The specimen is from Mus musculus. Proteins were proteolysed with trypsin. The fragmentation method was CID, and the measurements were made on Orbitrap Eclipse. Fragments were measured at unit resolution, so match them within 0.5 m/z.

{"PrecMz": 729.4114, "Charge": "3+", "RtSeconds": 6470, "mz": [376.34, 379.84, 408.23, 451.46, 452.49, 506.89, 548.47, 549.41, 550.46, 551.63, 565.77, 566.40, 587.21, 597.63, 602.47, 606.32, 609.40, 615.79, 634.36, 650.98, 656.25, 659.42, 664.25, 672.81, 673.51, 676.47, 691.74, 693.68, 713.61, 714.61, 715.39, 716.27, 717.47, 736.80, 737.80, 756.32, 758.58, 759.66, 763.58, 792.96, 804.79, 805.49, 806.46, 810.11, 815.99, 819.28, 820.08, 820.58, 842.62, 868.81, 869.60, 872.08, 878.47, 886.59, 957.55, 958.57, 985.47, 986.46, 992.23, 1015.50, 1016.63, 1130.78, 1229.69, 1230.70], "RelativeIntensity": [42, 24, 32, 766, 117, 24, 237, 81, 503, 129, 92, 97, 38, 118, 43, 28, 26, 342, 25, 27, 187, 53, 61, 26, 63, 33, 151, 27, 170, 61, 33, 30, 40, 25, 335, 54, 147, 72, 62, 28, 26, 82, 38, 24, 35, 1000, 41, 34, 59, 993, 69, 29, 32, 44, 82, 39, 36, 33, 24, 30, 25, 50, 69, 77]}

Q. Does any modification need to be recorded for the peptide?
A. Yes, it is modified: a TMTpro tag on the N-terminus and a TMTpro tag on K14.

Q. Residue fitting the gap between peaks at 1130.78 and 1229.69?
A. Peak-to-peak difference 98.91; matches valine (V), residue mass 99.07.

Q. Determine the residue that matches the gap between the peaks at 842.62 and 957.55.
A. gap=114.93; residue=aspartate (D); residue mass=115.03

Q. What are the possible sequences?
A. [TMTpro]-ALLGVQEDVDEYVK[TMTpro] - 99%

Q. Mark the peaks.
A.
m/z 376.34: b1
m/z 451.46: y1
m/z 452.49: y1 isotope
m/z 550.46: y2
m/z 551.63: y2 isotope
m/z 565.77: b8 2+
m/z 602.47: b3
m/z 615.79: b9 2+
m/z 650.98: y8 2+
m/z 659.42: b4
m/z 713.61: y3
m/z 714.61: y3 isotope
m/z 737.80: b11 2+
m/z 758.58: b5
m/z 759.66: b5 isotope
m/z 792.96: y11 2+
m/z 819.28: b12 2+
m/z 842.62: y4
m/z 868.81: b13 2+
m/z 886.59: b6
m/z 957.55: y5
m/z 958.57: y5 isotope
m/z 1130.78: b8
m/z 1229.69: b9

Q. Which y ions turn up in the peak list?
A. y1, y2, y3, y4, y5, y8 and y11.

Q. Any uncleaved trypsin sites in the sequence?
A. It has none.

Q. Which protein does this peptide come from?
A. Reticulocalbin-2 (Rcn2, Q8BP92), residues 46 to 59.

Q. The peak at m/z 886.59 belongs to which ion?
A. m/z 886.59 is labelled b6, which refers to the first 6 residues (ALLGVQ), charge 1+.